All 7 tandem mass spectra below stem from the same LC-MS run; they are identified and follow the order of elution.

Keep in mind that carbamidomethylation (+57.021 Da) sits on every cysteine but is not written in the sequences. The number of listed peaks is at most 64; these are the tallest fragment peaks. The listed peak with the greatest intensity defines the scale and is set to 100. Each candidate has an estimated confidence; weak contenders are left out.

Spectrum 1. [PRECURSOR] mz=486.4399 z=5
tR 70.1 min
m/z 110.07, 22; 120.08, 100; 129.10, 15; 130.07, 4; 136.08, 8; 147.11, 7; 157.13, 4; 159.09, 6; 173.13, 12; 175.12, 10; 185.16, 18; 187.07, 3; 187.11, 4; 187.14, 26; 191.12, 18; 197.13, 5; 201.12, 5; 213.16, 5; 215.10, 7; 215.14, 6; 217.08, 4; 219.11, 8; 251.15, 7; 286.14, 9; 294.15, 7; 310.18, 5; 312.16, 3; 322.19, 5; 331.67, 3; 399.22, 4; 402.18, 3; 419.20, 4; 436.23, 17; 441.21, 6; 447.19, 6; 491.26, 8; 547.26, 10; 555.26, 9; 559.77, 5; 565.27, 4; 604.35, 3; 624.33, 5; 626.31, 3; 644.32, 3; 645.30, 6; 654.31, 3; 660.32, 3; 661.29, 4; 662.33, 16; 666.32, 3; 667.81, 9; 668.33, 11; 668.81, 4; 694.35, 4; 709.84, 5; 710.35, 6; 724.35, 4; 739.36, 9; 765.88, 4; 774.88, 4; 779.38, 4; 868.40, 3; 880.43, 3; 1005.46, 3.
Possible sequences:
* FATLSELHCDKLHVDPENFR (90%)
Peak assignments:
m/z 110.07, 22 [H immonium]; 120.08, 100 [F immonium]; 129.10, 15 [none]; 130.07, 4 [none]; 136.08, 8 [none]; 147.11, 7 [none]; 157.13, 4 [none]; 159.09, 6 [none]; 173.13, 12 [internal-LS-CO]; 175.12, 10 [y1+]; 185.16, 18 [none]; 187.07, 3 [none]; 187.11, 4 [internal-VD-CO]; 187.14, 26 [internal-TL-CO]; 191.12, 18 [a2+]; 197.13, 5 [internal-TL-H2O]; 201.12, 5 [internal-LS]; 213.16, 5 [none]; 215.10, 7 [internal-VD]; 215.14, 6 [internal-TL]; 217.08, 4 [internal-SE]; 219.11, 8 [b2+]; 251.15, 7 [internal-LH]; 286.14, 9 [none]; 294.15, 7 [none]; 310.18, 5 [none]; 312.16, 3 [internal-VDP]; 322.19, 5 [y2+]; 331.67, 3 [y5++]; 399.22, 4 [none]; 402.18, 3 [none]; 419.20, 4 [y3-NH3+]; 436.23, 17 [y3+]; 441.21, 6 [none]; 447.19, 6 [none]; 491.26, 8 [none]; 547.26, 10 [y4-H2O+]; 555.26, 9 [none]; 559.77, 5 [none]; 565.27, 4 [y4+]; 604.35, 3 [none]; 624.33, 5 [none]; 626.31, 3 [none]; 644.32, 3 [y5-H2O+]; 645.30, 6 [y5-NH3+]; 654.31, 3 [none]; 660.32, 3 [none]; 661.29, 4 [none]; 662.33, 16 [y5+]; 666.32, 3 [none]; 667.81, 9 [none]; 668.33, 11 [none]; 668.81, 4 [none]; 694.35, 4 [none]; 709.84, 5 [none]; 710.35, 6 [none]; 724.35, 4 [none]; 739.36, 9 [none]; 765.88, 4 [none]; 774.88, 4 [none]; 779.38, 4 [none]; 868.40, 3 [none]; 880.43, 3 [none]; 1005.46, 3 [none].

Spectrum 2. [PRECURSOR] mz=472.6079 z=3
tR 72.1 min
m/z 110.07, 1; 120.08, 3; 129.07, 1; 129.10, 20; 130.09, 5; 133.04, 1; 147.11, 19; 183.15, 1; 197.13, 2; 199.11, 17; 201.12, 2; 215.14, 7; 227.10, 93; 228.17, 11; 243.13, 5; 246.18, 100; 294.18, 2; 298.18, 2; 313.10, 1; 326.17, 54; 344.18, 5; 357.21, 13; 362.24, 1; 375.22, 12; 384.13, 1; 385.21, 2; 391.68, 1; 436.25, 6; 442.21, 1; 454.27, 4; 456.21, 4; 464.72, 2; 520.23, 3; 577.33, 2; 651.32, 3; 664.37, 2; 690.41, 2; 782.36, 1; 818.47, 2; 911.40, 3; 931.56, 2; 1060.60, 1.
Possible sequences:
* LEIELQSQLSKK (90%)
Peak assignments:
m/z 110.07, 1 [none]; 120.08, 3 [none]; 129.07, 1 [none]; 129.10, 20 [y1-H2O+]; 130.09, 5 [y1-NH3+]; 133.04, 1 [none]; 147.11, 19 [y1+]; 183.15, 1 [none]; 197.13, 2 [none]; 199.11, 17 [none]; 201.12, 2 [none]; 215.14, 7 [a2+]; 227.10, 93 [none]; 228.17, 11 [none]; 243.13, 5 [b2+]; 246.18, 100 [none]; 294.18, 2 [none]; 298.18, 2 [none]; 313.10, 1 [none]; 326.17, 54 [none]; 344.18, 5 [none]; 357.21, 13 [none]; 362.24, 1 [y3+]; 375.22, 12 [none]; 384.13, 1 [none]; 385.21, 2 [none]; 391.68, 1 [none]; 436.25, 6 [none]; 442.21, 1 [none]; 454.27, 4 [none]; 456.21, 4 [none]; 464.72, 2 [none]; 520.23, 3 [none]; 577.33, 2 [none]; 651.32, 3 [none]; 664.37, 2 [none]; 690.41, 2 [y6+]; 782.36, 1 [none]; 818.47, 2 [y7+]; 911.40, 3 [none]; 931.56, 2 [y8+]; 1060.60, 1 [y9+].

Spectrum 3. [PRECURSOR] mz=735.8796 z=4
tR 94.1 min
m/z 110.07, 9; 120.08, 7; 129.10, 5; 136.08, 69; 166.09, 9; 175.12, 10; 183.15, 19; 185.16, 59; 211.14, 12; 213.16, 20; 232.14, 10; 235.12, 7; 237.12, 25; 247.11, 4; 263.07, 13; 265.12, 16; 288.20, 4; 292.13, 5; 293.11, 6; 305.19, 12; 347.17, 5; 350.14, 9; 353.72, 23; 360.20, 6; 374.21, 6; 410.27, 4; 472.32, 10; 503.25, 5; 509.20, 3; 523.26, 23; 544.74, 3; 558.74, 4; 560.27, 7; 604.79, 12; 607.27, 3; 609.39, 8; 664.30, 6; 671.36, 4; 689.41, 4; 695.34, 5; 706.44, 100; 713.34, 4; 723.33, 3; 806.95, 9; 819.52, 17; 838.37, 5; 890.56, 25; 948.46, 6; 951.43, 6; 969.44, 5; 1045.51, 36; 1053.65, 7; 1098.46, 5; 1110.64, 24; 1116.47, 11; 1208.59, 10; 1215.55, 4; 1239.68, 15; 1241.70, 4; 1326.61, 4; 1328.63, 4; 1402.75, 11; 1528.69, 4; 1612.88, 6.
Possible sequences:
* IVM[+15.9949]DSGDGVTHTVPIYEGYALPHAILR (99%)
Peak assignments:
m/z 110.07, 9 [H immonium]; 120.08, 7 [none]; 129.10, 5 [none]; 136.08, 69 [Y immonium]; 166.09, 9 [none]; 175.12, 10 [y1+]; 183.15, 19 [internal-PI-CO]; 185.16, 59 [a2+]; 211.14, 12 [internal-PI]; 213.16, 20 [b2+]; 232.14, 10 [none]; 235.12, 7 [internal-PH]; 237.12, 25 [none]; 247.11, 4 [internal-VM[+15.9949]]; 263.07, 13 [internal-M[+15.9949]D]; 265.12, 16 [internal-YE-CO]; 288.20, 4 [y2+]; 292.13, 5 [internal-GYA]; 293.11, 6 [internal-YE]; 305.19, 12 [y5++]; 347.17, 5 [none]; 350.14, 9 [internal-YEG]; 353.72, 23 [y6++]; 360.20, 6 [b3+]; 374.21, 6 [internal-PIY]; 410.27, 4 [y7++]; 472.32, 10 [y4+]; 503.25, 5 [internal-PIYE]; 509.20, 3 [none]; 523.26, 23 [none]; 544.74, 3 [none]; 558.74, 4 [none]; 560.27, 7 [internal-PIYEG]; 604.79, 12 [none]; 607.27, 3 [none]; 609.39, 8 [y5+]; 664.30, 6 [none]; 671.36, 4 [none]; 689.41, 4 [y6-NH3+]; 695.34, 5 [none]; 706.44, 100 [y6+]; 713.34, 4 [b14++]; 723.33, 3 [internal-PIYEGY]; 806.95, 9 [y14++]; 819.52, 17 [y7+]; 838.37, 5 [none]; 890.56, 25 [y8+]; 948.46, 6 [none]; 951.43, 6 [none]; 969.44, 5 [none]; 1045.51, 36 [none]; 1053.65, 7 [none]; 1098.46, 5 [none]; 1110.64, 24 [y10+]; 1116.47, 11 [none]; 1208.59, 10 [none]; 1215.55, 4 [none]; 1239.68, 15 [y11+]; 1241.70, 4 [none]; 1326.61, 4 [none]; 1328.63, 4 [b13+]; 1402.75, 11 [y12+]; 1528.69, 4 [none]; 1612.88, 6 [y14+].

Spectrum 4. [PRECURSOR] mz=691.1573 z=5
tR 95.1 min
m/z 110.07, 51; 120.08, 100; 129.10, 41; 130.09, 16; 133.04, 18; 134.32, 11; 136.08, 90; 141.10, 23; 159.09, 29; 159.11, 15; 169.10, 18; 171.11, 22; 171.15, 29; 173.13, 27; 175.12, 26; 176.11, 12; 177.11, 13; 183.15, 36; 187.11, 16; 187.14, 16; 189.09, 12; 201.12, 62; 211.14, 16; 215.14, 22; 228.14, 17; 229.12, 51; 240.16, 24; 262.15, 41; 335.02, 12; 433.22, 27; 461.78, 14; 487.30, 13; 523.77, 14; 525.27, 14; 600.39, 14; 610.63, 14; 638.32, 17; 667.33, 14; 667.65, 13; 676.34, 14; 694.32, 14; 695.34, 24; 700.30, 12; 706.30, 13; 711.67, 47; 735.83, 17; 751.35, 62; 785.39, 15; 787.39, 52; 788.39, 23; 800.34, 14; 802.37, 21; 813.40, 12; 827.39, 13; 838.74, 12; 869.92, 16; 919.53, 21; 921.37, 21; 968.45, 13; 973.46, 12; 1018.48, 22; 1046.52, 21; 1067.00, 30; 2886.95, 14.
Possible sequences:
* VTGIQLLNTPAPLPTSCNPSDMSHGYVTVKPR selected as M+1 (90%)
Peak assignments:
m/z 110.07, 51 [H immonium]; 120.08, 100 [none]; 129.10, 41 [none]; 130.09, 16 [none]; 133.04, 18 [C(cam) immonium]; 134.32, 11 [none]; 136.08, 90 [Y immonium]; 141.10, 23 [none]; 159.09, 29 [none]; 159.11, 15 [none]; 169.10, 18 [none]; 171.11, 22 [none]; 171.15, 29 [none]; 173.13, 27 [a2+]; 175.12, 26 [y1+]; 176.11, 12 [none]; 177.11, 13 [none]; 183.15, 36 [none]; 187.11, 16 [none]; 187.14, 16 [none]; 189.09, 12 [none]; 201.12, 62 [b2+]; 211.14, 16 [none]; 215.14, 22 [none]; 228.14, 17 [none]; 229.12, 51 [none]; 240.16, 24 [none]; 262.15, 41 [none]; 335.02, 12 [none]; 433.22, 27 [none]; 461.78, 14 [none]; 487.30, 13 [none]; 523.77, 14 [none]; 525.27, 14 [y14+++]; 600.39, 14 [y5+]; 610.63, 14 [none]; 638.32, 17 [none]; 667.33, 14 [none]; 667.65, 13 [none]; 676.34, 14 [none]; 694.32, 14 [none]; 695.34, 24 [y12++]; 700.30, 12 [none]; 706.30, 13 [none]; 711.67, 47 [y19+++]; 735.83, 17 [none]; 751.35, 62 [none]; 785.39, 15 [none]; 787.39, 52 [y14++]; 788.39, 23 [none]; 800.34, 14 [none]; 802.37, 21 [none]; 813.40, 12 [none]; 827.39, 13 [none]; 838.74, 12 [none]; 869.92, 16 [none]; 919.53, 21 [y8+]; 921.37, 21 [none]; 968.45, 13 [none]; 973.46, 12 [none]; 1018.48, 22 [y18++]; 1046.52, 21 [none]; 1067.00, 30 [y19++]; 2886.95, 14 [none].

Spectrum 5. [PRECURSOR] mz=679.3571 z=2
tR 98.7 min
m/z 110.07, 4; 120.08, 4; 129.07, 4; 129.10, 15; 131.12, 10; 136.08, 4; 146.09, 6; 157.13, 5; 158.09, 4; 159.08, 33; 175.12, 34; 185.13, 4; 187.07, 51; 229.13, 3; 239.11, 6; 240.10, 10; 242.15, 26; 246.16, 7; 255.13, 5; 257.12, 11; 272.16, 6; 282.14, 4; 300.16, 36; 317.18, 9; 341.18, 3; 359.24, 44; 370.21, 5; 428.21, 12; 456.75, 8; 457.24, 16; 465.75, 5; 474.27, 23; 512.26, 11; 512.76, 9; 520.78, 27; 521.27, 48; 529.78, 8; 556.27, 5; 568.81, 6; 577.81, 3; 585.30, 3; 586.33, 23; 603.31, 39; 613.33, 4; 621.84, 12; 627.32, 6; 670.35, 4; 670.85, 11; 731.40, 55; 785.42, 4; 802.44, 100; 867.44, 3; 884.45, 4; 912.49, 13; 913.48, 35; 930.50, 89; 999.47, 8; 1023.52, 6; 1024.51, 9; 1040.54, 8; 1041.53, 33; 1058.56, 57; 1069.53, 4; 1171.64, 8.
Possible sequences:
* DALQQAKEDLAR (99%)
Peak assignments:
m/z 110.07, 4 [none]; 120.08, 4 [none]; 129.07, 4 [none]; 129.10, 15 [none]; 131.12, 10 [none]; 136.08, 4 [none]; 146.09, 6 [none]; 157.13, 5 [internal-AL-CO]; 158.09, 4 [y1-NH3+]; 159.08, 33 [a2+]; 175.12, 34 [y1+]; 185.13, 4 [internal-AL]; 187.07, 51 [b2+]; 229.13, 3 [y2-NH3+]; 239.11, 6 [none]; 240.10, 10 [none]; 242.15, 26 [internal-LQ]; 246.16, 7 [y2+]; 255.13, 5 [none]; 257.12, 11 [internal-QQ]; 272.16, 6 [a3+]; 282.14, 4 [b3-H2O+]; 300.16, 36 [b3+]; 317.18, 9 [none]; 341.18, 3 [none]; 359.24, 44 [y3+]; 370.21, 5 [internal-LQQ]; 428.21, 12 [b4+]; 456.75, 8 [y8-H2O++]; 457.24, 16 [y4-NH3+]; 465.75, 5 [y8++]; 474.27, 23 [y4+]; 512.26, 11 [none]; 512.76, 9 [none]; 520.78, 27 [y9-H2O++]; 521.27, 48 [y9-NH3++]; 529.78, 8 [y9++]; 556.27, 5 [b5+]; 568.81, 6 [none]; 577.81, 3 [y10-NH3++]; 585.30, 3 [y5-H2O+]; 586.33, 23 [y10++]; 603.31, 39 [y5+]; 613.33, 4 [y11-NH3++]; 621.84, 12 [y11++]; 627.32, 6 [none]; 670.35, 4 [p-H2O++]; 670.85, 11 [p-NH3++]; 731.40, 55 [y6+]; 785.42, 4 [y7-NH3+]; 802.44, 100 [y7+]; 867.44, 3 [none]; 884.45, 4 [b8+]; 912.49, 13 [y8-H2O+]; 913.48, 35 [y8-NH3+]; 930.50, 89 [y8+]; 999.47, 8 [b9+]; 1023.52, 6 [none]; 1024.51, 9 [none]; 1040.54, 8 [y9-H2O+]; 1041.53, 33 [y9-NH3+]; 1058.56, 57 [y9+]; 1069.53, 4 [none]; 1171.64, 8 [y10+].

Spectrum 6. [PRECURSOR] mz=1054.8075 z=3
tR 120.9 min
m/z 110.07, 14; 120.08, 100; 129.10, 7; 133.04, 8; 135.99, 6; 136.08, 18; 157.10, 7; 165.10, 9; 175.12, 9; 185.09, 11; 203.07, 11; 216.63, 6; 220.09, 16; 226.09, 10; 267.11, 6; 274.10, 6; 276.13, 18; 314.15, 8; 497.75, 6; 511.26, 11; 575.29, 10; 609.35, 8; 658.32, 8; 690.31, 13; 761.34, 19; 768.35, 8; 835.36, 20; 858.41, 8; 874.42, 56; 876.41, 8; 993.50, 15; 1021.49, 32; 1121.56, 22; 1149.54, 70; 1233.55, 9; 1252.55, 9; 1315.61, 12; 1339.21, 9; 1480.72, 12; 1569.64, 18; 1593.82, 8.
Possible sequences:
* FRCPEALFQPSFLGMESCGIHETTFNS (90%)
Peak assignments:
m/z 110.07, 14 [H immonium]; 120.08, 100 [F immonium]; 129.10, 7 [none]; 133.04, 8 [C(cam) immonium]; 135.99, 6 [none]; 136.08, 18 [none]; 157.10, 7 [internal-PS-CO]; 165.10, 9 [none]; 175.12, 9 [none]; 185.09, 11 [internal-PS]; 203.07, 11 [y2-NH3+]; 216.63, 6 [none]; 220.09, 16 [y2+]; 226.09, 10 [none]; 267.11, 6 [internal-HE]; 274.10, 6 [none]; 276.13, 18 [internal-FQ]; 314.15, 8 [none]; 497.75, 6 [none]; 511.26, 11 [b8++]; 575.29, 10 [b9++]; 609.35, 8 [none]; 658.32, 8 [b11-H2O++]; 690.31, 13 [b5+]; 761.34, 19 [b6+]; 768.35, 8 [none]; 835.36, 20 [y7+]; 858.41, 8 [none]; 874.42, 56 [b7+]; 876.41, 8 [none]; 993.50, 15 [a8+]; 1021.49, 32 [b8+]; 1121.56, 22 [a9+]; 1149.54, 70 [b9+]; 1233.55, 9 [none]; 1252.55, 9 [y11+]; 1315.61, 12 [b11-H2O+]; 1339.21, 9 [none]; 1480.72, 12 [b12+]; 1569.64, 18 [y14+]; 1593.82, 8 [b13+].

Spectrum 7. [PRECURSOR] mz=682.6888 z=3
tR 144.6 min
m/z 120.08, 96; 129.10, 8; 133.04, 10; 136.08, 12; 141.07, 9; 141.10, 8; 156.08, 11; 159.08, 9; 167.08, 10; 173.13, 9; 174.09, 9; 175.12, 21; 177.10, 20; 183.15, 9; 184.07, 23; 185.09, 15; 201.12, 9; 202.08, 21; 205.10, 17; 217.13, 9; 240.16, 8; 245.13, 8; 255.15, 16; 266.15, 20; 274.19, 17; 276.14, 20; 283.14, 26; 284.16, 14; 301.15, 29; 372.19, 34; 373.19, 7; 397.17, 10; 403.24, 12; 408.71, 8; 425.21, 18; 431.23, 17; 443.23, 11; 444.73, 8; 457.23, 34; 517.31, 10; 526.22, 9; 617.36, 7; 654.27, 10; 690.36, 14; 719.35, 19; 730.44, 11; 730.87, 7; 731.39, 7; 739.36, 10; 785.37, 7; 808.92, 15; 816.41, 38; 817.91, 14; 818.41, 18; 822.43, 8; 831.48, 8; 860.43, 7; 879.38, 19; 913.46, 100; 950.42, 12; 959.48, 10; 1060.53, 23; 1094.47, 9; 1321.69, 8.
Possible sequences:
* [+43.0058]-GTVAAPSVFIFPPSDEQLK (85%)
* anything else (15%)
Peak assignments:
m/z 120.08, 96 [F immonium]; 129.10, 8 [y1-H2O+]; 133.04, 10 [none]; 136.08, 12 [none]; 141.07, 9 [none]; 141.10, 8 [none]; 156.08, 11 [none]; 159.08, 9 [none]; 167.08, 10 [internal-PS-H2O]; 173.13, 9 [internal-TV-CO]; 174.09, 9 [a2+]; 175.12, 21 [none]; 177.10, 20 [none]; 183.15, 9 [none]; 184.07, 23 [b2-H2O+]; 185.09, 15 [internal-PS]; 201.12, 9 [internal-TV]; 202.08, 21 [b2+]; 205.10, 17 [none]; 217.13, 9 [none]; 240.16, 8 [none]; 245.13, 8 [none]; 255.15, 16 [none]; 266.15, 20 [internal-PSV-H2O]; 274.19, 17 [none]; 276.14, 20 [none]; 283.14, 26 [b3-H2O+]; 284.16, 14 [internal-PSV]; 301.15, 29 [b3+]; 372.19, 34 [b4+]; 373.19, 7 [none]; 397.17, 10 [internal-PPSD]; 403.24, 12 [none]; 408.71, 8 [y7++]; 425.21, 18 [b5-H2O+]; 431.23, 17 [internal-PSVF]; 443.23, 11 [b5+]; 444.73, 8 [none]; 457.23, 34 [y8++]; 517.31, 10 [y4+]; 526.22, 9 [internal-PPSDE]; 617.36, 7 [none]; 654.27, 10 [internal-PPSDEQ]; 690.36, 14 [none]; 719.35, 19 [y6+]; 730.44, 11 [none]; 730.87, 7 [none]; 731.39, 7 [none]; 739.36, 10 [none]; 785.37, 7 [none]; 808.92, 15 [none]; 816.41, 38 [y7+]; 817.91, 14 [none]; 818.41, 18 [none]; 822.43, 8 [none]; 831.48, 8 [none]; 860.43, 7 [none]; 879.38, 19 [none]; 913.46, 100 [y8+]; 950.42, 12 [none]; 959.48, 10 [none]; 1060.53, 23 [y9+]; 1094.47, 9 [none]; 1321.69, 8 [none].

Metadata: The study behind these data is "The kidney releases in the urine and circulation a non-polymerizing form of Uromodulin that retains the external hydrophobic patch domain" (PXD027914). Biological source: Homo sapiens. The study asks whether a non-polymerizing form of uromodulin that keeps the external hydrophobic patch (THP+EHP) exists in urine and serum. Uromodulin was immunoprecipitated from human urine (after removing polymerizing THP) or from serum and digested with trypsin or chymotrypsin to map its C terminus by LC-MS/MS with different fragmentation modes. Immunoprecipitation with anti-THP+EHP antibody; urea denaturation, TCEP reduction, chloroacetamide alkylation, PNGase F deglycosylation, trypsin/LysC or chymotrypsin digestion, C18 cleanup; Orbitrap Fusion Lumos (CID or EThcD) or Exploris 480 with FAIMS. Conditions of this sample: material: urine; method: Orbitrap Exploris 480, FAIMS 3 compensation voltages, 180 min gradient. The protease here was trypsin. Precursor fragmentation: HCD.